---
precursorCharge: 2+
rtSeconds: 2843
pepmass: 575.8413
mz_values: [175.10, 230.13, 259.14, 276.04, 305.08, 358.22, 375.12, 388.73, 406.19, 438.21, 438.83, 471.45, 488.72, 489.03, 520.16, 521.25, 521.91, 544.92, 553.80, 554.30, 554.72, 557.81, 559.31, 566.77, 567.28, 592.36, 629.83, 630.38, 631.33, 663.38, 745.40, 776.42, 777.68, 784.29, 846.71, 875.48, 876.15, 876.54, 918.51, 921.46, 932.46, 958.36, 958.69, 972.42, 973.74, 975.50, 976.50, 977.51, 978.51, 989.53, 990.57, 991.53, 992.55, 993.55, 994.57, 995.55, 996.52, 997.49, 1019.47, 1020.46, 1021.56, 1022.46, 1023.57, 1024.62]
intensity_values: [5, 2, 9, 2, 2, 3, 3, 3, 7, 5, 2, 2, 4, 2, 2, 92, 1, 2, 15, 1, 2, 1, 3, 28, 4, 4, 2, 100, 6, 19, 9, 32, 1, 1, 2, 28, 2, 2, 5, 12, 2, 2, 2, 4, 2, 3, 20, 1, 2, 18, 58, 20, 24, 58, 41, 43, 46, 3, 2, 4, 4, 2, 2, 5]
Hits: {"[TMTpro]-TDAALVTR": "near certain, 99%"}
Error: +0.2 ppm
Share of listed intensity explained: 46%
Backbone bonds with an ion: 7 of 7
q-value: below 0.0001
Protein match: N-carbamoylputrescine amidase (KY5_6137c, A0A291QI86)
Residues: 88-95
Residues the ladder does not order: none
Explained peaks:
mz,ion
175.10,y1
259.14,y2-17
358.22,y3-17
375.12,y3
406.19,b1
521.25,b2
559.31,y5
566.77,parent-18(2+)
592.36,b3
630.38,y6
631.33,y6 M+1
663.38,b4
745.40,y7
776.42,b5
875.48,b6
976.50,b7
977.51,b7 M+1

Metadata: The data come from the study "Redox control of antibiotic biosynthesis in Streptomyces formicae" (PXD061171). Source organism: Streptomyces formicae. Recorded for this sample: material: whole-cell biomass; medium: SFM agar; time: 5 days growth. For digestion, trypsin was used. Precursors were fragmented using CID; instrument: Orbitrap Eclipse. Low-resolution MS/MS; allow 0.5 m/z on fragment masses.